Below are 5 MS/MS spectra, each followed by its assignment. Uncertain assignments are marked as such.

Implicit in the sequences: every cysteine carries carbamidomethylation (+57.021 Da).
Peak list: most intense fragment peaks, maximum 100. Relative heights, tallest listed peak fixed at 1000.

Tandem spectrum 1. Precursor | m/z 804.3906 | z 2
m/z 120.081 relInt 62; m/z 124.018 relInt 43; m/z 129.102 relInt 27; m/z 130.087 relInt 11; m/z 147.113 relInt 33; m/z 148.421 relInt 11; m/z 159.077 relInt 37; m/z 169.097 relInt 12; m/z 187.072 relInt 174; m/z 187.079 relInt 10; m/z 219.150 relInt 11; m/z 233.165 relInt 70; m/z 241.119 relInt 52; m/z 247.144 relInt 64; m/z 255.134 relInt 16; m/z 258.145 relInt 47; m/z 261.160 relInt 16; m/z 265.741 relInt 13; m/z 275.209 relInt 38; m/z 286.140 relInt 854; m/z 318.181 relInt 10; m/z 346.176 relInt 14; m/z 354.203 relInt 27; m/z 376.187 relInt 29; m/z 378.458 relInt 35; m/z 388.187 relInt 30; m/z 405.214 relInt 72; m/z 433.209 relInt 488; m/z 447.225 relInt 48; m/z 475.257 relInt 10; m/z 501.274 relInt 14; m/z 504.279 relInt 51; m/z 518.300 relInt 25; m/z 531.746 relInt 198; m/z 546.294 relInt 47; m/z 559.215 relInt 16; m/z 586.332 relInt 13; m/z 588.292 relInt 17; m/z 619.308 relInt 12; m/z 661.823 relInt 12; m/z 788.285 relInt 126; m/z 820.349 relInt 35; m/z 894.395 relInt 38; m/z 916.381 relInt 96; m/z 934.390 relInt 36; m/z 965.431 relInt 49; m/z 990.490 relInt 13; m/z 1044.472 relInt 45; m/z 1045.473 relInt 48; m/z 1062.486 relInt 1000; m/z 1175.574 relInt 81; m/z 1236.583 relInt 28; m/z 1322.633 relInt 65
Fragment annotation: [(147.113, "y1"), (275.209, "y2"), (504.279, "y4"), (619.308, "y5"), (894.395, "y7"), (965.431, "y8"), (1062.486, "y9"), (531.746, "y9(2+)"), (1175.574, "y10"), (588.292, "y10(2+)"), (1322.633, "y11"), (661.823, "y11(2+)"), (187.072, "b2"), (286.140, "b3"), (433.209, "b4"), (546.294, "b5"), (129.102, "y1-18"), (130.087, "y1-17"), (820.349, "y6-17"), (1044.472, "y9-18"), (159.077, "a2"), (258.145, "a3"), (405.214, "a4"), (518.300, "a5"), (169.097, "PA internal"), (219.150, "VF-28 internal"), (233.165, "FI-28 internal"), (247.144, "VF internal"), (261.160, "FI internal"), (318.181, "AVF internal"), (559.215, "PAGW(+31.99)D internal"), (120.081, "Imm-F"), (1045.473, "y9-18+i")]
Matches:
1) DAVFIPAGW(+31.99)DNDKK 90%
PTMs: dioxidation on W9 | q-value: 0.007 | From protein: Cytoplasmic dynein 1 light intermediate chain 1 (DYNC1LI1, Q9Y6G9)

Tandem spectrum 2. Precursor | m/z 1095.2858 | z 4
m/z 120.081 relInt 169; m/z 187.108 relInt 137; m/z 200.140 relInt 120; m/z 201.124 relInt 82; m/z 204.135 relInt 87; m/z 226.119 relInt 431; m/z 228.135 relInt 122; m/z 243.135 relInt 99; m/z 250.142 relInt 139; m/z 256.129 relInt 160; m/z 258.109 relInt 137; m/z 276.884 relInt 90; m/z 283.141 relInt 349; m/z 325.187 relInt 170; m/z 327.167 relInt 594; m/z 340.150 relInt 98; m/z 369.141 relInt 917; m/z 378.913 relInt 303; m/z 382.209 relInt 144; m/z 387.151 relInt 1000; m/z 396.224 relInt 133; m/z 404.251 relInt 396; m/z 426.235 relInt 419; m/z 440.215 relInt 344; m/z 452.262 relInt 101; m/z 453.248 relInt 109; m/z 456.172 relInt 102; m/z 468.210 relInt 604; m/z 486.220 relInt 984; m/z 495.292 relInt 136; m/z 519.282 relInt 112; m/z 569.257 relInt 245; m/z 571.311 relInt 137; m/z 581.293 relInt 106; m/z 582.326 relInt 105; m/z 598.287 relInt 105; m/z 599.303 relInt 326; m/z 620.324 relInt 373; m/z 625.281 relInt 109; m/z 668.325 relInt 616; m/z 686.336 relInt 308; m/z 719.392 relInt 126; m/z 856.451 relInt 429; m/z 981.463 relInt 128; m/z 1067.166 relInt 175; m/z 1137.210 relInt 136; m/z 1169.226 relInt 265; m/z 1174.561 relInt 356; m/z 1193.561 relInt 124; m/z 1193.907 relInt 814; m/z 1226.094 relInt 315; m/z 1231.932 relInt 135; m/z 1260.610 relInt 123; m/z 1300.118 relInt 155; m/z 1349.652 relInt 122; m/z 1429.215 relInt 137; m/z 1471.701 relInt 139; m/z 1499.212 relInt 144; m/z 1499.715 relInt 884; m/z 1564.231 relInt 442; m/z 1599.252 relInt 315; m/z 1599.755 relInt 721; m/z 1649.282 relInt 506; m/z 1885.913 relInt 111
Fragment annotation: [(204.135, "y2"), (404.251, "y4"), (519.282, "y5"), (620.324, "y6"), (719.392, "y7"), (1885.913, "y17"), (1300.118, "y23(2+)"), (1349.652, "y24(2+)"), (1499.715, "y27(2+)"), (1564.231, "y28(2+)"), (1599.755, "y29(2+)"), (1649.282, "y30(2+)"), (1193.907, "y33(3+)"), (1260.610, "y35(3+)"), (387.151, "b3"), (486.220, "b4"), (599.303, "b5"), (686.336, "b6"), (856.451, "b8"), (187.108, "y2-17"), (369.141, "b3-18"), (468.210, "b4-18"), (581.293, "b5-18"), (668.325, "b6-18"), (571.311, "a5"), (200.140, "QV-28 internal"), (201.124, "IS internal"), (226.119, "PQ internal"), (228.135, "QV internal"), (258.109, "EQ internal"), (283.141, "GPQ internal"), (325.187, "PQV internal"), (382.209, "GPQV internal"), (396.224, "LGPQ internal"), (120.081, "Imm-F")]
Matches:
1) EEQVISLGPQVAEGENVFGVCHIFASFN(+0.98)DTFVHVTDLSGK 45%
2) EEQVISLGPQVAEGENVFGVCHIFASFNDTFVHVTDLSGK via the M+1 peak 15%
3) EEQVISLGPQVAEGEN(+0.98)VFGVCHIFASFNDTFVHVTDLSGK 5%
4) another sequence or form 35%

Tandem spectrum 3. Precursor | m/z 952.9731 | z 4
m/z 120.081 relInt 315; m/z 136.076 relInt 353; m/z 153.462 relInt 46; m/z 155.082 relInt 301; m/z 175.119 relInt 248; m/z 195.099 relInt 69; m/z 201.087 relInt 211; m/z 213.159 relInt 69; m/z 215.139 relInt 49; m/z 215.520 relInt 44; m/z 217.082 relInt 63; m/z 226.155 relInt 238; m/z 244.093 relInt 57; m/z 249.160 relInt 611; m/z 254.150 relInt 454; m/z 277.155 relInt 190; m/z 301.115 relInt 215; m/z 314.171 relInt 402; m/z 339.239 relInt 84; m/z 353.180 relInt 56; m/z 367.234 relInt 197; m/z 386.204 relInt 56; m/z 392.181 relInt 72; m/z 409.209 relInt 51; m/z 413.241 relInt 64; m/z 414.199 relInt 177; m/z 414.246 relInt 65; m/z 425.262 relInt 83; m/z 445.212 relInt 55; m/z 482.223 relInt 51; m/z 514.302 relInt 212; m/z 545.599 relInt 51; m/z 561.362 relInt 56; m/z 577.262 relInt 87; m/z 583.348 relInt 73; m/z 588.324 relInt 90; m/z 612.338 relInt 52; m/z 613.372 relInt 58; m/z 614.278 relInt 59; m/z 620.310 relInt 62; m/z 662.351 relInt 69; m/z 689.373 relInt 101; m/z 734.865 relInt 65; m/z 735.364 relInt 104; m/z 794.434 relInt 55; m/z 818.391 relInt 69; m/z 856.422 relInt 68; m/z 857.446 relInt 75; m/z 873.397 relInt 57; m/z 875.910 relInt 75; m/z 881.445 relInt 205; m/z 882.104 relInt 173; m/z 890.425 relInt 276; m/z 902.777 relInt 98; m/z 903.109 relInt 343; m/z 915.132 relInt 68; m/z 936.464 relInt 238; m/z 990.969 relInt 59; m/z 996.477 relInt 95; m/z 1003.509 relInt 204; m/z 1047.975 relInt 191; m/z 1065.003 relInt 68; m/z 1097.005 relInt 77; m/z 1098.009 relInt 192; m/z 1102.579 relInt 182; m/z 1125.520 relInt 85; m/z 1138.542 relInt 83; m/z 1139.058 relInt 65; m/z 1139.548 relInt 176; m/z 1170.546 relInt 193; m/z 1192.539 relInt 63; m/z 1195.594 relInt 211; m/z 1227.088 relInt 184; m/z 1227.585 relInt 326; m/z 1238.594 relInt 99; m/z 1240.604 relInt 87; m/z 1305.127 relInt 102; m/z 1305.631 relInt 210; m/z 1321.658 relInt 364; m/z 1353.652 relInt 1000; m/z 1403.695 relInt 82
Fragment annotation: [(175.119, "y1"), (425.262, "y3"), (588.324, "y4"), (689.373, "y5"), (996.477, "y7"), (1125.520, "y8"), (1238.594, "y9"), (875.910, "y13(2+)"), (1097.005, "y17(2+)"), (1170.546, "y18(2+)"), (1227.088, "y19(2+)"), (818.391, "y19(3+)"), (1305.127, "y21(2+)"), (902.777, "y22(3+)"), (277.155, "b2"), (392.181, "b3"), (577.262, "b5"), (890.425, "b8"), (1003.509, "b9"), (1102.579, "b10"), (1065.003, "y17-64(2+)"), (1138.542, "y18-64(2+)"), (873.397, "b8-17"), (249.160, "a2"), (155.082, "PG internal"), (201.087, "AE internal"), (213.159, "LV internal"), (244.093, "DQ internal"), (254.150, "VPG internal"), (301.115, "DQG internal"), (314.171, "IAE internal"), (367.234, "LVPG internal"), (413.241, "AELV internal"), (414.199, "IDQG internal"), (514.302, "PGVLF internal"), (613.372, "PGVLFV internal"), (120.081, "Imm-F"), (136.076, "Imm-Y"), (903.109, "y22(3+)+i"), (1227.585, "y19(2+)+i"), (1305.631, "y21(2+)+i")]
Matches:
1) YIDQGIAELVPGVLFVDEVHM(+15.99)LDIECFTYLHR via the M+1 peak 99%
PTMs: oxidation on M21 | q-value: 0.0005 | From protein: RuvB-like 1 (RUVBL1, Q9Y265)

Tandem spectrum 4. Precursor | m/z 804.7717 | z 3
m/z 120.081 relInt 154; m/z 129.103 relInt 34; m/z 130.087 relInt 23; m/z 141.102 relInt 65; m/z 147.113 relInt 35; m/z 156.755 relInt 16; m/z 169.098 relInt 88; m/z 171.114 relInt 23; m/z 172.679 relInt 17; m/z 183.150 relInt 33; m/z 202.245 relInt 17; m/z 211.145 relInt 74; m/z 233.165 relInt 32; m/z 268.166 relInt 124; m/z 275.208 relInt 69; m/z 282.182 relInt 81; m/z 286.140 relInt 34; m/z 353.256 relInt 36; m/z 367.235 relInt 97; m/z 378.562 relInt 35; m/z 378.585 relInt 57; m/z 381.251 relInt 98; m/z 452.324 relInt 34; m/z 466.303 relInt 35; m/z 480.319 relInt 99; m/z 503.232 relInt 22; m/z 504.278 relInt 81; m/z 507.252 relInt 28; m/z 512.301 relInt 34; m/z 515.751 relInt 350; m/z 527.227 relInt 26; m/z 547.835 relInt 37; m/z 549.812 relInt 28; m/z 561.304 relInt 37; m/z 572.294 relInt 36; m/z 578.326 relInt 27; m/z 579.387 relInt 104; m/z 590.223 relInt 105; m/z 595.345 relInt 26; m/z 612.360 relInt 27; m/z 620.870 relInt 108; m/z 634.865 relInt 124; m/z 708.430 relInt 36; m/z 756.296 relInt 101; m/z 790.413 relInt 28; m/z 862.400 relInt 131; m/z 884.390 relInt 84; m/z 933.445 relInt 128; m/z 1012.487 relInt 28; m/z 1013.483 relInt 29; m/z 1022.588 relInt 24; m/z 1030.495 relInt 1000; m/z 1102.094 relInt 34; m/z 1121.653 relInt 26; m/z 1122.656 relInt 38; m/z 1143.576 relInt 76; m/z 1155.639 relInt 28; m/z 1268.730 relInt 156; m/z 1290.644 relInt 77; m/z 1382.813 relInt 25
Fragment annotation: [(147.113, "y1"), (275.208, "y2"), (504.278, "y4"), (862.400, "y7"), (933.445, "y8"), (1030.495, "y9"), (515.751, "y9(2+)"), (1143.576, "y10"), (572.294, "y10(2+)"), (1290.644, "y11"), (211.145, "b2"), (282.182, "b3"), (381.251, "b4"), (480.319, "b5"), (579.387, "b6"), (708.430, "b7"), (1022.588, "b10"), (1121.653, "b11"), (1268.730, "b12"), (634.865, "b12(2+)"), (129.103, "y1-18"), (130.087, "y1-17"), (1012.487, "y9-18"), (183.150, "a2"), (353.256, "a4"), (452.324, "a5"), (141.102, "PA-28 internal"), (169.098, "PA internal"), (171.114, "AV internal"), (268.166, "PAV internal"), (286.140, "DAV internal"), (367.235, "PAVV internal"), (466.303, "PAVVV internal"), (527.227, "PAGWD internal"), (595.345, "PAVVVE internal"), (120.081, "Imm-F"), (1013.483, "y9-18+i"), (1122.656, "b11+i")]
Matches:
1) IPAVVVEKDAVFIPAGWDNDKK via the M+1 peak 99%
PTMs: none | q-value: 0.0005 | From protein: Cytoplasmic dynein 1 light intermediate chain 1 (DYNC1LI1, Q9Y6G9)

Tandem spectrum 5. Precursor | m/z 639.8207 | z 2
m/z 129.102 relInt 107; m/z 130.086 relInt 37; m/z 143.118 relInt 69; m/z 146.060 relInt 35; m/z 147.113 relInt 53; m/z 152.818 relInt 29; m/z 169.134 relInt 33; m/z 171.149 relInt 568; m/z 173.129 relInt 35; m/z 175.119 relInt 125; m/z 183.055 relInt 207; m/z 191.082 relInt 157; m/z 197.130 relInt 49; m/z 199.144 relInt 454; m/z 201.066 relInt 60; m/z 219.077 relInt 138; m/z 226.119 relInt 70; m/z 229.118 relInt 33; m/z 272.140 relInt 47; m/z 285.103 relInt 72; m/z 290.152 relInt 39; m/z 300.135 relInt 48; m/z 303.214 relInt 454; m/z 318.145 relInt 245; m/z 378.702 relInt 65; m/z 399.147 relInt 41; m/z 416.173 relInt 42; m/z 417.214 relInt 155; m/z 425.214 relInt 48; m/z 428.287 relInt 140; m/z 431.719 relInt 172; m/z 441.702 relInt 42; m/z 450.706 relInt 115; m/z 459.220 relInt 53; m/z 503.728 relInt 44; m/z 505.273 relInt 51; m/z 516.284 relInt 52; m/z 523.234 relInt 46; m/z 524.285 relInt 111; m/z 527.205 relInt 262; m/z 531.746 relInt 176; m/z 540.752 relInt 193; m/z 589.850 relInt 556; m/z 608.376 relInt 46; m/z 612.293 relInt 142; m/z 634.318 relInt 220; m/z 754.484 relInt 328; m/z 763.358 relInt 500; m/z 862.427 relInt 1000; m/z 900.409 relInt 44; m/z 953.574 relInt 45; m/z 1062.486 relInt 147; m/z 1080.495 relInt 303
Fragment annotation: [(175.119, "y1"), (303.214, "y2"), (505.273, "y4"), (634.318, "y5"), (763.358, "y6"), (862.427, "y7"), (431.719, "y7(2+)"), (1080.495, "y8"), (540.752, "y8(2+)"), (199.144, "b2"), (417.214, "b3"), (516.284, "b4"), (1062.486, "y8-18"), (531.746, "y8-18(2+)"), (171.149, "a2"), (229.118, "VE internal"), (290.152, "VW(+31.99)-28 internal"), (318.145, "VW(+31.99) internal")]
Matches:
1) VVW(+31.99)VEESDKR 90%
PTMs: dioxidation on W3 | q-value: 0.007 | From protein: ATP-dependent RNA helicase DDX3X (DDX3X, O00571)

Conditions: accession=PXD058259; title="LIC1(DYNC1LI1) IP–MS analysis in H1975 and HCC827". The sample was obtained from Homo sapiens. Cleavage enzyme: trypsin. The technique used to fragment the peptides was HCD.